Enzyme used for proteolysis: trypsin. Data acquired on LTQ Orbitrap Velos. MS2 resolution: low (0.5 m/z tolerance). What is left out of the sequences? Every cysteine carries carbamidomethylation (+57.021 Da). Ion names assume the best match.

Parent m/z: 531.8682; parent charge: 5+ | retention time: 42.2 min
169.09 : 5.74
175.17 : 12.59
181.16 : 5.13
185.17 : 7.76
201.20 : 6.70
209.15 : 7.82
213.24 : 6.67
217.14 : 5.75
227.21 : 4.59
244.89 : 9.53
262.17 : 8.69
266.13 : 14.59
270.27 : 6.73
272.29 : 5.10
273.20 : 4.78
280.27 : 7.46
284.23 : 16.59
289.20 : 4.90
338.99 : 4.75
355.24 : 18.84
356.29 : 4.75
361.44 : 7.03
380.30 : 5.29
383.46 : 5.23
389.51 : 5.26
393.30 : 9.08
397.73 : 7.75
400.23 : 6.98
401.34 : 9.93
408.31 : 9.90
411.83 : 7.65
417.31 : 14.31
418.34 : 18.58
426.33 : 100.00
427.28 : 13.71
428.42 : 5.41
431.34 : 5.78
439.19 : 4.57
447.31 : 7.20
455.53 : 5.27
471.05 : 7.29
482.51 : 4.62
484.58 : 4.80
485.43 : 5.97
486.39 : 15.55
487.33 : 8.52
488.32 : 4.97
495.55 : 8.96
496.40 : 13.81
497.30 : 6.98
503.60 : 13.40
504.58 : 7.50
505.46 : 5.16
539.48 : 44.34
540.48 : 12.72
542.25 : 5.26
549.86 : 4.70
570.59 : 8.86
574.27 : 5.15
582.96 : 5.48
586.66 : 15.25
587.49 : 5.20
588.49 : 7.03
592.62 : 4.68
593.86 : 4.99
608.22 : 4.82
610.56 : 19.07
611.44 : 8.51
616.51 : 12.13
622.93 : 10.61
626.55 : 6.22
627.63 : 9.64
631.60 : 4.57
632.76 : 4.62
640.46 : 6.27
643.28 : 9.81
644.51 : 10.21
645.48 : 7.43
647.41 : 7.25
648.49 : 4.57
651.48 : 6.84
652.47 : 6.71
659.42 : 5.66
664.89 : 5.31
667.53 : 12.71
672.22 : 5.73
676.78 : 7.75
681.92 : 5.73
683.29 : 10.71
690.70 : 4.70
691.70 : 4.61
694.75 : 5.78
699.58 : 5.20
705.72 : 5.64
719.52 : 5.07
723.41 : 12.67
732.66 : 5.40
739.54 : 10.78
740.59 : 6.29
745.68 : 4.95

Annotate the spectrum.
284.23 -> y2 or b3, 355.24 -> y3, 356.29 -> y3 13C, 408.31 -> y4-H2O, 426.33 -> y4, 427.28 -> y4 13C, 539.48 -> y5, 540.48 -> y5 13C, 542.25 -> b5, 610.56 -> y6, 611.44 -> y6 13C, 739.54 -> y7, 740.59 -> y7 13C

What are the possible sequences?
- APDEEDHVLVLHKGNFDEALAAHK: 99%

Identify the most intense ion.
You are looking at y4 at m/z 426.33, which corresponds to the last 4 residues (AAHK), charge 1+.